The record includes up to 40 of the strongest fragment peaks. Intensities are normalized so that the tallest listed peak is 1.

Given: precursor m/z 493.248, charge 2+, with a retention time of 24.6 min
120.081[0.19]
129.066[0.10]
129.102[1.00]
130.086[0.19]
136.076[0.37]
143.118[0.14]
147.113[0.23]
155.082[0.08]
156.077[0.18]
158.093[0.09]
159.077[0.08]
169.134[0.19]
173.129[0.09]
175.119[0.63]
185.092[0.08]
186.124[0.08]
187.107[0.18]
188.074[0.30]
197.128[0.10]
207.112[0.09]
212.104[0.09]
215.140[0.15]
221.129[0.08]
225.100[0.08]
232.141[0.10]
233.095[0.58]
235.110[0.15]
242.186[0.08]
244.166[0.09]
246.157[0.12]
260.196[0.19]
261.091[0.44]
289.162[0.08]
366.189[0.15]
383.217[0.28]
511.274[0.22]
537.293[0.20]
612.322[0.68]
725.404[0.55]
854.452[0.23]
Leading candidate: MEITQHAR (prob. 99%)
PTMs: none
Formula: C40H68N14O13S
Calculated mass: 984.4811 Da
Backbone bonds with an ion: 7 of 7
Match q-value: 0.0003
Precursor neutral mass: 984.481 Da
Residues the ladder does not order: none
Fragment assignments: y1-NH3 158.093 | y1 175.119 | internal-IT-H2O 197.128 | internal-IT 215.140 | a2 233.095 | y2 246.157 | b2 261.091 | y3-NH3 366.189 | y3 383.217 | y4 511.274 | y5 612.322 | y6 725.404 | y7 854.452

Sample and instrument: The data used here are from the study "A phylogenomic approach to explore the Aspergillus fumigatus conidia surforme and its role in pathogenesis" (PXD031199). Sample conditions: material: conidial surface peptides (trypsin shaving); medium: potato dextrose agar. Proteins were proteolysed with trypsin. Acquisition was done on Q Exactive HF.